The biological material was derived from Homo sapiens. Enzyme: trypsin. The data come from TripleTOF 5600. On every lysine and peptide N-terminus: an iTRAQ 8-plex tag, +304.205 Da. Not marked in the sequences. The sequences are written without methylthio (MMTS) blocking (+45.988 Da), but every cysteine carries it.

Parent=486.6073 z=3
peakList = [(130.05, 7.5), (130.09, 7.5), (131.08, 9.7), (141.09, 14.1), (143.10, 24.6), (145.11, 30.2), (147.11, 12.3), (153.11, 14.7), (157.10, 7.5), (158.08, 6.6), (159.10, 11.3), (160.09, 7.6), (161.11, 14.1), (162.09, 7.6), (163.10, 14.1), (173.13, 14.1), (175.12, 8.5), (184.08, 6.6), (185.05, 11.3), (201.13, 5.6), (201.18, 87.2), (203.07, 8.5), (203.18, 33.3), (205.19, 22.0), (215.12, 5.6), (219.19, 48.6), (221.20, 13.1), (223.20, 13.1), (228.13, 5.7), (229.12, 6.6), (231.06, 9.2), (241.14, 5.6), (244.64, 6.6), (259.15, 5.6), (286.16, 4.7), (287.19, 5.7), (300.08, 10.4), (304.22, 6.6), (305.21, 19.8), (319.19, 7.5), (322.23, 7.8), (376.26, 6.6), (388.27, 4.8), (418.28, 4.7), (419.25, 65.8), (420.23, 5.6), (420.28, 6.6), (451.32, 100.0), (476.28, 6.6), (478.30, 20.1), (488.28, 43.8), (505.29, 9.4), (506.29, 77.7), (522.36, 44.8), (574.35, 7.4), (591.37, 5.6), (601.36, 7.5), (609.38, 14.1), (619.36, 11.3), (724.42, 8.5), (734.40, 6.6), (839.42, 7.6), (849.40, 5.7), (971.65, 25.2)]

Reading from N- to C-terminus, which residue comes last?
K, lysine.

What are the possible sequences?
NSLDDSAK
Assignment confidence: secure, 99%

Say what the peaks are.
whole tag: 305.21
b1: 419.25
y1: 451.32
a2: 478.30
b2-H2O: 488.28
b2: 506.29
y2: 522.36
a3: 591.37
b3-H2O: 601.36
y3: 609.38
y4: 724.42
b4: 734.40

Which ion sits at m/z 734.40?
The peak at m/z 734.40 is b4: the first 4 residues (NSLD), charge 1+.

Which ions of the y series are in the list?
y1, y2, y3 and y4.

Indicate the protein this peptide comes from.
Signal peptidase complex subunit 2 (SPCS2, Q15005), residues 58 to 65.